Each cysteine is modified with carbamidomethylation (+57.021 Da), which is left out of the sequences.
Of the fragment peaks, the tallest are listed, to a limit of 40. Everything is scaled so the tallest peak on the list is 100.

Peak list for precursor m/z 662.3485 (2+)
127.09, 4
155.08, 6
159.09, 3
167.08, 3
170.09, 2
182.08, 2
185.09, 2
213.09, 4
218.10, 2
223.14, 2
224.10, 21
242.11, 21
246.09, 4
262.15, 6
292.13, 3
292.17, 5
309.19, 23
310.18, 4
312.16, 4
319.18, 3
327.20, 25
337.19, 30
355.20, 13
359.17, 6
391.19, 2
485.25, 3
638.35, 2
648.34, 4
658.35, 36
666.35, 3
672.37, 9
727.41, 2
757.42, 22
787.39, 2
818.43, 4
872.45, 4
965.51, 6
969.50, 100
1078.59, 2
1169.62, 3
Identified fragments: y2 +SR (262.15), y3 +E (391.19), y6 +PGI (658.35), y7 +V (757.42), y8 +D (872.45), y9 +P (969.50), y9 2+ (485.25), y11 +SL (1169.62), b2 +GP (155.08), b3 +S (242.11), b4 +L (355.20), b7 +PDV (666.35), b3-H2O (224.10), b4-H2O (337.19), b7-H2O (648.34), a2 (127.09), a4 (327.20), a7 (638.35), PS-H2O internal (167.08), PS internal (185.09), PD internal (213.09), PDV internal (312.16)
Proposed peptides:
1. GPSLPDVPGIESR, 0.99
Modified residues: none
Precursor mass error: -0.4 ppm
Matched intensity: 79%
Cleavages seen: 8 of 12
Protein: Reticulon-1 (RTN1, Q16799)
Location: 147-159
Measured neutral mass: 1322.682 Da
Order taken from the database: G1-P2, P8-I10, S12-R13

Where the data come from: Sample from Homo sapiens. Ions fragmented via HCD.